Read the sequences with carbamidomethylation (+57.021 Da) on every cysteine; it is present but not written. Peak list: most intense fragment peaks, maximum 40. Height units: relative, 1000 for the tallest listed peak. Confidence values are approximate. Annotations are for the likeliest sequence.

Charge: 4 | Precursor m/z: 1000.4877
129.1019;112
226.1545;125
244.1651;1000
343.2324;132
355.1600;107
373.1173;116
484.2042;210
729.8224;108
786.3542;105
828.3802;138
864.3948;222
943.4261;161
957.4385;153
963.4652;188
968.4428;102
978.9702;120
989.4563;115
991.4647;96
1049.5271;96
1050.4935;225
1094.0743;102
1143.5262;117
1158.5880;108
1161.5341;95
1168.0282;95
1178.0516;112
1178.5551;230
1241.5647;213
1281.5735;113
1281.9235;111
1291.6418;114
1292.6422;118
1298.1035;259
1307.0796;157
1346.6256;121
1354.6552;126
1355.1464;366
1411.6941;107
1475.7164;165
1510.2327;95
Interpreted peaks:
244.1651,y2
343.2324,y3
864.3948,y7
963.4652,y8
1050.4935,y9
1178.5551,y10
1291.6418,y11
1143.5262,b10
729.8224,b13 2+
786.3542,b14 2+
943.4261,b17 2+
1241.5647,b22 2+
1298.1035,b23 2+
1354.6552,b24 2+
129.1019,y1-H2O
226.1545,y2-H2O
1161.5341,y10-NH3
991.4647,b18-NH3 2+
1168.0282,b21-H2O 2+
1510.2327,b27-NH3 2+
355.1600,int PEQ
484.2042,int PEQE
1292.6422,y11 isotope
1355.1464,b24 2+ isotope
Match: EKEERGEAVDEGEIAENLPEQEILIQSVCETMVPK
Estimated confidence: 90%
Runners-up: nothing close
Modified residues: only the fixed ones
Molecular formula: C168H276N44O64S2
Intensity explained: 70%
Cleavages seen: 13 of 34
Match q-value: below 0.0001
Protein match: Cytoplasmic dynein 1 heavy chain 1 (DYNC1H1, Q14204)
Location: 2114-2148
Species: Homo sapiens
Precursor neutral mass: 3997.922 Da
Order not fixed by the main ion series: E1-D10, E11-E13, A15-N17, L18-E22, C29-M32, P34-K35

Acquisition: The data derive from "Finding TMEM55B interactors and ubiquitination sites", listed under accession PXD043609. Origin (species): Homo sapiens. Sample conditions: strain: U2OS; material: cells; genotype: overexpression of TMEM55B-GFP; extract: GFP immunoprecipitation, gel bands. Cleavage enzyme: trypsin. Instrument: Orbitrap Fusion Lumos, HCD.